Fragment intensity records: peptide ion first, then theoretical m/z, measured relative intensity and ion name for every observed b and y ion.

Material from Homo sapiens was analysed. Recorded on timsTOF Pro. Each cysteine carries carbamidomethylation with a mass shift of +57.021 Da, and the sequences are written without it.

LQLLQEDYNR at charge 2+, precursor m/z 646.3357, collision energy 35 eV
242.150(37) <b2+> / 355.234(40) <b3+> / 452.225(21) <y3+> / 567.252(46) <y4+> / 696.295(45) <y5+> / 824.353(48) <y6+>
840.446(37) <b7+> / 937.437(51) <y7+> / 1050.521(100) <y8+> / 1178.580(14) <y9+>

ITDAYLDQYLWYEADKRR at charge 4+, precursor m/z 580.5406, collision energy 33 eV
330.166(38) <b3+> / 401.203(77) <b4+> / 459.315(44) <y3+> / 469.246(71) <y7++> / 562.286(52) <y8++> / 564.266(50) <b5+>
618.828(45) <y9++> / 645.379(24) <y5+> / 700.359(37) <y10++> / 764.389(62) <y11++> / 774.422(41) <y6+> / 792.377(100) <b7+>
821.902(49) <y12++> / 878.444(81) <y13++> / 920.436(51) <b8+> / 1083.499(9) <b9+>

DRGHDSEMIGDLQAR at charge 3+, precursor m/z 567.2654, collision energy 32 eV
246.156(84) <y2+> / 399.162(45) <b7++> / 466.216(81) <b4+> / 487.299(52) <y4+> / 581.243(45) <b5+> / 659.347(94) <y6+>
668.275(56) <b6+> / 772.431(100) <y7+> / 797.317(23) <b7+> / 903.472(92) <y8+> / 928.358(42) <b8+>

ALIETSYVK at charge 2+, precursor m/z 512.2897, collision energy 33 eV
246.181(47) <y2+> / 409.245(58) <y3+> / 496.277(100) <y4+> / 597.324(54) <y5+> / 726.367(79) <y6+> / 839.451(63) <y7+>

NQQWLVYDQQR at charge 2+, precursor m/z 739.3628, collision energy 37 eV
371.167(79) <b3+> / 431.236(51) <y3+> / 546.263(60) <y4+> / 557.247(93) <b4+> / 709.326(100) <y5+> / 808.395(86) <y6+>
921.479(60) <y7+> / 1107.558(15) <y8+> / 1235.617(20) <y9+>

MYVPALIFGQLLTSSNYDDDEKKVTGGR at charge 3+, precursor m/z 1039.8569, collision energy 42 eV
295.111(92) <b2+> / 394.180(41) <b3+> / 437.759(66) <y8++> / 552.786(64) <y10++> / 562.269(54) <b5+> / 675.353(100) <b6+>
788.438(42) <b7+> / 1092.032(52) <y20++> / 1165.567(47) <y21++> / 1278.651(36) <y23++> / 1314.169(71) <y24++> / 1315.146(52) <b23++>
1472.226(6) <b27++>

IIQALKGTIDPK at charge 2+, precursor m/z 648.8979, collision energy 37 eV
244.166(66) <y2+> / 355.234(52) <b3+> / 359.193(69) <y3+> / 426.271(54) <b4+> / 539.355(18) <b5+> / 630.346(100) <y6+>
724.472(50) <b7+> / 758.441(62) <y7+> / 825.519(17) <b8+> / 871.525(49) <y8+> / 942.562(67) <y9+> / 1053.630(29) <b10+>
1070.620(41) <y10+> / 1183.704(56) <y11+>

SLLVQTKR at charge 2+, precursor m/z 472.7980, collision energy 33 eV
201.123(67) <b2+> / 314.207(27) <b3+> / 404.262(48) <y3+> / 532.320(100) <y4+> / 631.389(53) <y5+> / 744.473(63) <y6+>
857.557(27) <y7+>

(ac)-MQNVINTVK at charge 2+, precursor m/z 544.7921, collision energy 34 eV
302.117(17) <b2+> / 347.229(48) <y3+> / 416.160(77) <b3+> / 461.272(20) <y4+> / 574.356(50) <y5+> / 673.424(64) <y6+>
787.467(32) <y7+> / 915.526(100) <y8+>

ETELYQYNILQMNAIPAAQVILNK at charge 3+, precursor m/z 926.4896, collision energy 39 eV
360.140(56) <b3+> / 477.293(100) <y9++> / 636.288(30) <b5+> / 764.346(54) <b6+> / 856.525(31) <y8+> / 927.409(44) <b7+>
953.578(52) <y9+> / 1041.452(24) <b8+> / 1137.699(17) <y11+> / 1154.536(45) <b9+> / 1251.742(40) <y12+> / 1395.679(31) <b11+>

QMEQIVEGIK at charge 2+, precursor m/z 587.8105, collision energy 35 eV
260.106(66) <b2+> / 446.261(62) <y4+> / 517.208(77) <b4+> / 545.329(100) <y5+> / 658.413(26) <y6+> / 786.472(95) <y7+>
915.515(78) <y8+> / 1028.508(23) <b9+>